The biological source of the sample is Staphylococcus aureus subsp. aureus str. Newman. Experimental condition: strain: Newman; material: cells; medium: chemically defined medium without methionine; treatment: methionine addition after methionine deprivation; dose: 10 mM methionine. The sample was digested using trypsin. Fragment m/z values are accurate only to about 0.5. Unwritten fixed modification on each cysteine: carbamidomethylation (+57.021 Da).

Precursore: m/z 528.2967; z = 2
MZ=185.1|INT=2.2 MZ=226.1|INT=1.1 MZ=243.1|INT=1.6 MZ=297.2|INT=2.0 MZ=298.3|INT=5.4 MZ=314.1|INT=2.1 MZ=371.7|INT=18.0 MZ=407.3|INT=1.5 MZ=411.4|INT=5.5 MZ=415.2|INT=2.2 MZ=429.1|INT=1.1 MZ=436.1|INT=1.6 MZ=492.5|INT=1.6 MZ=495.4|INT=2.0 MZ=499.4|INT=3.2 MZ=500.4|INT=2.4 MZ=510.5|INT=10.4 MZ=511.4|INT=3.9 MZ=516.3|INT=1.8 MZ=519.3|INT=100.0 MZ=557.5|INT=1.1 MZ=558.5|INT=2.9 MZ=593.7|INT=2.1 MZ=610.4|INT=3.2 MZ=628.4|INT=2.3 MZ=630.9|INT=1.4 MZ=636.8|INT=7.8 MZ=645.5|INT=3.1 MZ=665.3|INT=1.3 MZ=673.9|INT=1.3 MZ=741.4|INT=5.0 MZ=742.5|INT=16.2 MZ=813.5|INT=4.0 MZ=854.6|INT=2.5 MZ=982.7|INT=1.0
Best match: QNAPSFIIR[Label:13C(6)15N(4)]
Match probability: 99%
Modified residues: a heavy SILAC label on R9 | Theoretical neutral mass: 1054.5799 Da | Intensity explained: 74% | Bonds covered: 6 of 8 | Source protein: Capsular polysaccharide biosynthesis protein CapI (capI, A0A0H3KA17) | Organism: Staphylococcus aureus | Measured neutral mass: 1054.579 Da | Order not shown by the fragments: Q1-N2, P4-S5
Fragment assignments:
185.1: y1
298.3: y2
411.4: y3
558.5: y4
742.5: y6
371.7: y6²⁺
813.5: y7
243.1: b2
314.1: b3
226.1: b2-NH3
741.4: b7-NH3
854.6: b8-NH3
519.3: p-H2O²⁺